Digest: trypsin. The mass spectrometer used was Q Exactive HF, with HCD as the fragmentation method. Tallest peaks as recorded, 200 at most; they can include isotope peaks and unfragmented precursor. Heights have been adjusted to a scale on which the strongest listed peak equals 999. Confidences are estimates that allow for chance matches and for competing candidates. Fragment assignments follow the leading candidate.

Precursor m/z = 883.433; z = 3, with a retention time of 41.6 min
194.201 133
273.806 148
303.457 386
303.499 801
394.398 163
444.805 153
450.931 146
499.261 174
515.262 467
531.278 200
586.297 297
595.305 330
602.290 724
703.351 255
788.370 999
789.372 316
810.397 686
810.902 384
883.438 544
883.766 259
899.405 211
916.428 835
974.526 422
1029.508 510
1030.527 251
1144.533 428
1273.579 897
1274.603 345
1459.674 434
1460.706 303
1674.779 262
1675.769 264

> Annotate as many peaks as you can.
499.261: b4, 515.262: y4, 531.278: b10++, 586.297: b11-H2O++, 595.305: b11++, 602.290: y5, 788.370: y6, 789.372: y6 M+1, 810.397: b15++, 810.902: b15++ M+1, 883.438: parent+++, 883.766: parent+++ M+1, 899.405: y7-NH3, 916.428: y7, 974.526: b9, 1029.508: y8, 1144.533: y9, 1273.579: y10, 1459.674: y12, 1674.779: y14, 1675.769: y14 M+1

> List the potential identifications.
- VDQRPLAGHSQSVEDLQWSPNER (99%)

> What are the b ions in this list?
b4, b9, b10, b11 and b15.